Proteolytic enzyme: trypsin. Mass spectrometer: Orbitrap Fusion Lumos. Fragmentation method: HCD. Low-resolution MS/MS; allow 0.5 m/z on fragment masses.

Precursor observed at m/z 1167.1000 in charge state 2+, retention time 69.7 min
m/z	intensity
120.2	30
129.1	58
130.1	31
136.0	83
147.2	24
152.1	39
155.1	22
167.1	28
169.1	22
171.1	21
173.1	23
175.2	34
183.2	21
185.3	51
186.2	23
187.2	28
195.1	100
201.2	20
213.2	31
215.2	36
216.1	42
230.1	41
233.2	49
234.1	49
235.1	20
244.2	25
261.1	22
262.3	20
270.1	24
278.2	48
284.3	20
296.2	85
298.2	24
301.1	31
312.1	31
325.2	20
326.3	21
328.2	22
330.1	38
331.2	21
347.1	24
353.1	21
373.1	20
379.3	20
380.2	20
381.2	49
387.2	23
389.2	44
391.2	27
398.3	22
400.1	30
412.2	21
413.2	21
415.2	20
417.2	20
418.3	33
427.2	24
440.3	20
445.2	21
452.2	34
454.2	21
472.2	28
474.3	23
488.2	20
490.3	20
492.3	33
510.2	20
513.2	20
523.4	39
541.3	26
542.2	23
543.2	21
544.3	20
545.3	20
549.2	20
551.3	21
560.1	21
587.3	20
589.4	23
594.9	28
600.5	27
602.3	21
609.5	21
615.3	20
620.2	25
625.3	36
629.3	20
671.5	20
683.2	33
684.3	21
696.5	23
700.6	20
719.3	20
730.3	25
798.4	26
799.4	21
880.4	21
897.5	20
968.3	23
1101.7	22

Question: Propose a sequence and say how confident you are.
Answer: GHTLTQSQNDALVAVFQAAFSK 0.99

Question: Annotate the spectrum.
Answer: 147.2 y1 +K | 234.1 y2 +S | 381.2 y3 +F | 452.2 y4 +A | 523.4 y5 +A | 798.4 y7 +FQ | 897.5 y8 +V | 195.1 b2 +GH | 296.2 b3 +T | 510.2 b5 +LT | 129.1 y1-H2O | 278.2 b3-H2O | 391.2 b4-H2O | 492.3 b5-H2O | 620.2 b6-H2O | 167.1 a2 | 120.2 immonium F

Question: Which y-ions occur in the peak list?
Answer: y1, y2, y3, y4, y5, y7 and y8.

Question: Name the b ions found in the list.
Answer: b2, b3 and b5.